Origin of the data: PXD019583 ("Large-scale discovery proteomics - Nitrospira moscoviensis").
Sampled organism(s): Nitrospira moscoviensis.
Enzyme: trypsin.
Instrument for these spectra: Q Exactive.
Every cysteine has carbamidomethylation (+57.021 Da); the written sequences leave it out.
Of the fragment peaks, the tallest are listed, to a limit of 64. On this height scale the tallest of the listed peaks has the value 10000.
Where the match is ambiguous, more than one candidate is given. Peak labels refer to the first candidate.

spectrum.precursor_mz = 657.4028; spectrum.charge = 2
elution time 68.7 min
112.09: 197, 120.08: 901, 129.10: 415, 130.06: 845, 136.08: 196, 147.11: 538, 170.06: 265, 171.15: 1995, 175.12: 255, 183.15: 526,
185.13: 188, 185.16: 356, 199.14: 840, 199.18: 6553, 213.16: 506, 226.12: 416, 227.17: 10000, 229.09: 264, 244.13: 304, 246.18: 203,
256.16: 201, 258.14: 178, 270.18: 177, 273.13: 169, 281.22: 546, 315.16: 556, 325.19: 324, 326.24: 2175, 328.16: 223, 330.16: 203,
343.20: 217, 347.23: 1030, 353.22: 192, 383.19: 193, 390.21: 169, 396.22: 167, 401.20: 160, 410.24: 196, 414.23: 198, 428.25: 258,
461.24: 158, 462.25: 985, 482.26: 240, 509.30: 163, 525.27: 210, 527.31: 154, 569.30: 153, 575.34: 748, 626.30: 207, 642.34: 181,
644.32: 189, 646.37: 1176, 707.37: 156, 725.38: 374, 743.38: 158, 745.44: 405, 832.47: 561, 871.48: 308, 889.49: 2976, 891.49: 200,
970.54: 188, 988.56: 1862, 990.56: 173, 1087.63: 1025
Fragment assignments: 147.11 = y1 +K, 246.18 = y2 +V, 347.23 = y3 +T, 462.25 = y4 +D, 575.34 = y5 +L, 646.37 = y6 +A, 745.44 = y7 +V, 832.47 = y8 +S, 889.49 = y9 +G, 988.56 = y10 +V, 1087.63 = y11 +V, 227.17 = b2 +LL, 326.24 = b3 +V, 129.10 = y1-H2O, 871.48 = y9-H2O, 970.54 = y10-H2O, 199.18 = a2, 171.15 = int. VV-CO, 185.13 = int. AL, 185.16 = int. LV-CO, 199.14 = int. VV, 213.16 = int. LV, 226.12 = int. VGS-H2O, 244.13 = int. VGS, 256.16 = int. VVG, 258.14 = int. SVA, 315.16 = int. GSVA, 330.16 = int. LDT, 343.20 = int. VVGS, 401.20 = int. ALDT
Likeliest peptide: LLVVGSVALDTVK (confidence 0.99)
Calculated monoisotopic mass: 1312.7966 Da
Intensity explained: 81%
Cleavages seen: 11 of 12
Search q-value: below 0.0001